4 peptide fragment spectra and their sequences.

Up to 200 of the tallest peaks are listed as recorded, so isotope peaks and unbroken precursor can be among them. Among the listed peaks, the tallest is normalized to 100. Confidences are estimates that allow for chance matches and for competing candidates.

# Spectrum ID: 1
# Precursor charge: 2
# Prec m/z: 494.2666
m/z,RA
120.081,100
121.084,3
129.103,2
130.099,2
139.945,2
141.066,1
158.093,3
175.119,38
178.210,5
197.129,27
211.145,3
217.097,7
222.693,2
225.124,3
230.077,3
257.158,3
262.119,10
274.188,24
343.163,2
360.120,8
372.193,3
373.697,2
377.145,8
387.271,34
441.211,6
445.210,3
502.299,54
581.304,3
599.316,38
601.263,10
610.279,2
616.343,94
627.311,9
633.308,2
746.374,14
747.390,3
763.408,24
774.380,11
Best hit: (pyro)-QLFNDLVR (secure, 99%)
PTMs: cyclisation to pyroglutamate on the N-terminus
Monoisotopic mass: 986.5185 Da
Precursor mass error: +0.1 ppm
Bond coverage: 6 of 7
Protein: Pyruvate kinase (LOC113500423, A0A7E5W8P4)
Position in protein: 398-405
Organism: Trichoplusia ni
Annotation: [(120.081, "immonium F"), (121.084, "immonium F isotope"), (158.093, "y1-NH3"), (175.119, "y1"), (197.129, "a2"), (225.124, "b2"), (230.077, "int ND"), (257.158, "y2-NH3"), (262.119, "int FN"), (274.188, "y2"), (343.163, "int NDL"), (372.193, "b3"), (373.697, "y6-NH3(2+)"), (377.145, "int FND"), (387.271, "y3"), (502.299, "y4"), (599.316, "y5-NH3"), (601.263, "b5"), (616.343, "y5"), (763.408, "y6")]

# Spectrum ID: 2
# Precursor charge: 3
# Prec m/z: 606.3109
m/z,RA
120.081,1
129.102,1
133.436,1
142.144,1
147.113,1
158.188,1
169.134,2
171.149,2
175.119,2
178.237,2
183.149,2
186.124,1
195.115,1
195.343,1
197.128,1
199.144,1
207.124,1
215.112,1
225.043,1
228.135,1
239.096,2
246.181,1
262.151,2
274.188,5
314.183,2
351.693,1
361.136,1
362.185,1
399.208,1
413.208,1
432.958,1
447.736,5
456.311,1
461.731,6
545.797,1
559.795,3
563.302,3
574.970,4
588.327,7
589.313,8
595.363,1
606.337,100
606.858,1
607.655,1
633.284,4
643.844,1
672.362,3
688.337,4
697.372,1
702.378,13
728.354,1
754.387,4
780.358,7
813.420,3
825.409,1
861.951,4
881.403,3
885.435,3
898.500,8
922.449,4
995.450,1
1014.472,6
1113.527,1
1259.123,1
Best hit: GKQPIALNNTFEDDVR (secure, 99%)
PTMs: none
Monoisotopic mass: 1815.9115 Da
Precursor mass error: -0.4 ppm
Bond coverage: 10 of 15
Annotation: [(120.081, "immonium F"), (175.119, "y1"), (186.124, "b2"), (195.115, "y3(2+)"), (274.188, "y2"), (314.183, "b3"), (595.363, "b6"), (633.284, "y5"), (780.358, "y6"), (881.403, "y7"), (995.450, "y8")]

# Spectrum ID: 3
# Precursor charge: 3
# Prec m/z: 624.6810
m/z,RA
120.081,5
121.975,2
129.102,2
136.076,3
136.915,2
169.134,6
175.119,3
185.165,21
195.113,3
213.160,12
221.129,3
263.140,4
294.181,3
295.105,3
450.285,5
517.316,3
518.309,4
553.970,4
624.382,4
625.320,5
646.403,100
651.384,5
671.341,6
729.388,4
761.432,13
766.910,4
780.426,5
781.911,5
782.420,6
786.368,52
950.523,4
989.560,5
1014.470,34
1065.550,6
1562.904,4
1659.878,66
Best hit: IVPPVTFEDIDPVFRK (probable, 90%)
PTMs: none
Monoisotopic mass: 1871.0193 Da
Precursor mass error: +1.0 ppm
Bond coverage: 6 of 15
Protein: Protein fem-1 homolog CG6966 isoform X1 (LOC113503381, A0A7E5WJZ2)
Position in protein: 429-444
Organism: Trichoplusia ni
Annotation: [(120.081, "immonium F"), (129.102, "y1-H2O"), (185.165, "a2"), (195.113, "int PP"), (213.160, "b2"), (294.181, "int VPP"), (450.285, "y3"), (646.403, "y5"), (671.341, "int PPVTFE"), (761.432, "y6"), (781.911, "y13(2+)"), (989.560, "y8"), (1659.878, "y14")]

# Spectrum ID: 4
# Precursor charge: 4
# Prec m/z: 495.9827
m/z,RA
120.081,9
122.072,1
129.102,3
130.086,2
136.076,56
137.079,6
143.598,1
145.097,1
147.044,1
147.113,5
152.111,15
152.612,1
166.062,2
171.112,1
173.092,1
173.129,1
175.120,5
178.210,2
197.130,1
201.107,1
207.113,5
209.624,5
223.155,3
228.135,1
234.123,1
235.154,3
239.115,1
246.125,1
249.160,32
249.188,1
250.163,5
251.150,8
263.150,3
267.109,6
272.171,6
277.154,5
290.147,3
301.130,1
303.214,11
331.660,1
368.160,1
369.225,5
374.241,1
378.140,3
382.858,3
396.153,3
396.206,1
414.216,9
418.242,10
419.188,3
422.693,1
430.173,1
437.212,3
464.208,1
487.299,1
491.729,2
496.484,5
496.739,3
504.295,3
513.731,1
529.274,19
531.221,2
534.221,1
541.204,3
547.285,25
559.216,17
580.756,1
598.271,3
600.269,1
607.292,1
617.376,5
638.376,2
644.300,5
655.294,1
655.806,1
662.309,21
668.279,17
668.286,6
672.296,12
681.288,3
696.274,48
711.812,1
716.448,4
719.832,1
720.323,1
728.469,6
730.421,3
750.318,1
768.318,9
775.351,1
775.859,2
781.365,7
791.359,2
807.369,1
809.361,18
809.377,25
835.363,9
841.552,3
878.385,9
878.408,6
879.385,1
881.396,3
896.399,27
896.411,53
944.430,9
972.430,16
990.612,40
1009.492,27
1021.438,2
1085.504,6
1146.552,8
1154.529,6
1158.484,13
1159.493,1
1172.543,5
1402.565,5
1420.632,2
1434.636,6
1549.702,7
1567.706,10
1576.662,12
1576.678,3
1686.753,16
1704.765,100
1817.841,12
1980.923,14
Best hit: YLHEEYHLSFDEDRK (secure, 99%)
PTMs: none
Monoisotopic mass: 1979.9014 Da
Precursor mass error: +0.2 ppm
Bond coverage: 14 of 14
Protein: procollagen-lysine 5-dioxygenase (LOC113495745, A0A7E5VQ53)
Position in protein: 559-573
Organism: Trichoplusia ni
Annotation: [(120.081, "immonium F"), (129.102, "y1-H2O"), (130.086, "y1-NH3"), (136.076, "immonium Y"), (137.079, "immonium Y isotope"), (143.598, "y2-NH3(2+)"), (147.113, "y1"), (152.111, "y2(2+)"), (152.612, "y2(2+) isotope"), (201.107, "y3-NH3(2+)"), (209.624, "y3(2+)"), (223.155, "int LH-CO"), (239.115, "int HE-CO"), (249.160, "a2"), (250.163, "a2 isotope"), (251.150, "int LH"), (267.109, "int HE"), (277.154, "b2"), (301.130, "int YH"), (303.214, "y2"), (331.660, "y5(2+)"), (378.140, "int HEE-H2O"), (382.858, "y9(3+)"), (396.153, "int HEE"), (396.206, "b3-H2O"), (414.216, "b3"), (418.242, "y3"), (430.173, "int EYH"), (437.212, "y10(3+)"), (491.729, "p-NH3(4+)"), (529.274, "y4-H2O"), (547.285, "y4"), (559.216, "int HEEY"), (644.300, "y5-H2O"), (662.309, "y5"), (672.296, "b5"), (719.832, "y11(2+)"), (775.351, "y12-H2O(2+)"), (775.859, "y12-H2O(2+) isotope"), (791.359, "y6-H2O"), (807.369, "a6"), (809.377, "y6"), (835.363, "b6"), (878.408, "y7-H2O"), (896.411, "y7"), (944.430, "a7"), (972.430, "b7"), (1009.492, "y8"), (1085.504, "b8"), (1146.552, "y9"), (1154.529, "b9-H2O"), (1172.543, "b9"), (1420.632, "y11-H2O"), (1434.636, "b11"), (1549.702, "y12-H2O"), (1567.706, "y12"), (1686.753, "y13-H2O"), (1704.765, "y13"), (1817.841, "y14"), (1980.923, "p")]

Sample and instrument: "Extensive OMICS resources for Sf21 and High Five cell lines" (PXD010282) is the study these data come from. The study covers Spodoptera frugiperda and Trichoplusia ni. Digestion: trypsin. Fragments with a clear isotope pattern were recalculated as singly charged ions.